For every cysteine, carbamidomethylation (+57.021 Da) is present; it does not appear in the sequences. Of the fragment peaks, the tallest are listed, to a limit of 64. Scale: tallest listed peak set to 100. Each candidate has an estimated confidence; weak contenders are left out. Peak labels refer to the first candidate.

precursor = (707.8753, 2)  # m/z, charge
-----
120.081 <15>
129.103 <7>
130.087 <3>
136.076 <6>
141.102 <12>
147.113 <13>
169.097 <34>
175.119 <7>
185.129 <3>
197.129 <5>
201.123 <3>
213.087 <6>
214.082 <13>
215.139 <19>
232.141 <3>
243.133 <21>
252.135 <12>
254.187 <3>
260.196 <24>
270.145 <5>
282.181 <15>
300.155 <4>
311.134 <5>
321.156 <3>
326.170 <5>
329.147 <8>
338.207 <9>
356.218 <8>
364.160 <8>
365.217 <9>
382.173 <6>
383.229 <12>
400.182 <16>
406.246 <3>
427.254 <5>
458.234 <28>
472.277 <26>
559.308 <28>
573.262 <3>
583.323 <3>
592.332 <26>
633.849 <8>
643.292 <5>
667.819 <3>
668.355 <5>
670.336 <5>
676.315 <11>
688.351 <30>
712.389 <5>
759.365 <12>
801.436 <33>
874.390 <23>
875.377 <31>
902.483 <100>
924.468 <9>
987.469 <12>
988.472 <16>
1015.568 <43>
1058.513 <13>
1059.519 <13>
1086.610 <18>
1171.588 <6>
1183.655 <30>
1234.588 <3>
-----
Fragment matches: 129.10 y1-H2O | 130.09 y1-NH3 | 141.10 PA-CO internal | 147.11 y1 | 169.10 PA internal | 185.13 AI internal | 197.13 IT-H2O internal | 213.09 PD internal | 214.08 b2-H2O | 215.14 IT internal | 243.13 LE internal | 252.14 TPA-H2O internal | 260.20 y2 | 270.15 TPA internal | 282.18 PAI internal | 311.13 b3-H2O | 326.17 PDI internal | 329.15 b3 | 382.17 b4-H2O | 383.23 TPAI internal | 400.18 b4 | 472.28 y4 | 559.31 y5 | 583.32 y11-H2O 2+ | 592.33 y11 2+ | 633.85 y12-H2O 2+ | 670.34 y6-H2O | 688.35 y6 | 801.44 y7 | 902.48 y8 | 1015.57 y9 | 1086.61 y10 | 1183.66 y11
Top candidate: [+43.0058]-STPAITLESPDIK (confidence 99%)
Molecular formula: C61H103N15O23
Calculated monoisotopic mass: 1413.7351 Da
Error: +0.7 ppm
Matched intensity: 68%
Backbone bonds with an ion: 10 of 12
From protein: NADH-cytochrome b5 reductase 3 (CYB5R3, P00387)
Location: 30-42
Protein's organism: Homo sapiens
Measured neutral mass: 1413.736 Da
Order taken from the database: S1-T2, P10-D11

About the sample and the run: The sample is from Homo sapiens. Sample details: run type: fraction series; strain: HEK293; material: cells; fraction: 03. Protein digestion was performed with trypsin. The fragments were produced by HCD.